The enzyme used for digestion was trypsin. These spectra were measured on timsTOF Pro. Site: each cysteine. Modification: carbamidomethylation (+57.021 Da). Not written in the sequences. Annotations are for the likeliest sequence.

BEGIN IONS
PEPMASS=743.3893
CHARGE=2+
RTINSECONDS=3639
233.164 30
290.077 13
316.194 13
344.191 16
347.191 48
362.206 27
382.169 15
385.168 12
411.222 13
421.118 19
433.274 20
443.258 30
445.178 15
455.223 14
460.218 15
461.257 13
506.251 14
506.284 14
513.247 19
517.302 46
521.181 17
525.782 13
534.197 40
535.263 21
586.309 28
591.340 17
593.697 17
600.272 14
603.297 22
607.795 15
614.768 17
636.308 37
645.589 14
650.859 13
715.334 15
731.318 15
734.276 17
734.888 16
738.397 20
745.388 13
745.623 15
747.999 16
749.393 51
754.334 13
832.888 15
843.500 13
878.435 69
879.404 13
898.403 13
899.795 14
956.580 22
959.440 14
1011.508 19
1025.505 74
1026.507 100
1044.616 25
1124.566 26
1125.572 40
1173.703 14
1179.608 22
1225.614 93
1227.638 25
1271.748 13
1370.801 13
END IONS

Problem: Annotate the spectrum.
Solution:
347.191,y3 +AEK
535.263,y5 +TS
636.308,y6 +T
749.393,y7 +L
878.435,y8 +E
1025.505,y9 +F
513.247,y9++
1124.566,y10 +V
1225.614,y11 +T
362.206,b3 +FIT
344.191,b3-H2O
443.258,b4-H2O
233.164,a2
734.888,precursor-NH3++

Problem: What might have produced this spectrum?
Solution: FITVFELTTSAEK
Estimated probability: 0.99
Not ruled out: nothing close

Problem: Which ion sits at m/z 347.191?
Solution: At m/z 347.191 the ion is y3, which denotes the last 3 residues (AEK), charge 1+.

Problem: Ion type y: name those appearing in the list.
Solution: y3, y5, y6, y7, y8, y9, y10 and y11.